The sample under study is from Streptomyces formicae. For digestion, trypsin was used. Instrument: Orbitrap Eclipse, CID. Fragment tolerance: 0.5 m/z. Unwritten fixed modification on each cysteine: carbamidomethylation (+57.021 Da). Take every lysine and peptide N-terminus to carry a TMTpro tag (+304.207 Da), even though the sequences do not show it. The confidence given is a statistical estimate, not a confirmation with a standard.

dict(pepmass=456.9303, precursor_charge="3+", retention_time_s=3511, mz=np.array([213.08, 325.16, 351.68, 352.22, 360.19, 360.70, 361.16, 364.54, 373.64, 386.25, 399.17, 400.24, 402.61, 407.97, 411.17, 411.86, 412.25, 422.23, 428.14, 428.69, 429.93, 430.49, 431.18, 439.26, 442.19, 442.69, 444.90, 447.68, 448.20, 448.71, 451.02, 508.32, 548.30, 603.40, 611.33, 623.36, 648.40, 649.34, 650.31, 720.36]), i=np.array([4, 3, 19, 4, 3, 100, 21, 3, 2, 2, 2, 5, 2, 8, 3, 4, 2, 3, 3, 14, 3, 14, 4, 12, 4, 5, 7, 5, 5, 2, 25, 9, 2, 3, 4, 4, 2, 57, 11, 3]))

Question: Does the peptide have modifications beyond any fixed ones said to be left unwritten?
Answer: No reportable modification.

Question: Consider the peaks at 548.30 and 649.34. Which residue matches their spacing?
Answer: They sit 101.04 apart, and that matches threonine (T) (residue mass 101.05).

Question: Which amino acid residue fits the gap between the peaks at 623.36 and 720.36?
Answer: Between the peaks lies a gap of 97.00, matching proline (P), for which the residue mass is 97.05.

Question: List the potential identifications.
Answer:
1. GWTPDGK (confidence 99%)

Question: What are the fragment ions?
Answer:
y4-H2O++	351.68
y4++	360.70
y2+	508.32
b2+	548.30
y3+	623.36
b3+	649.34
b3+ isotope	650.31
y4+	720.36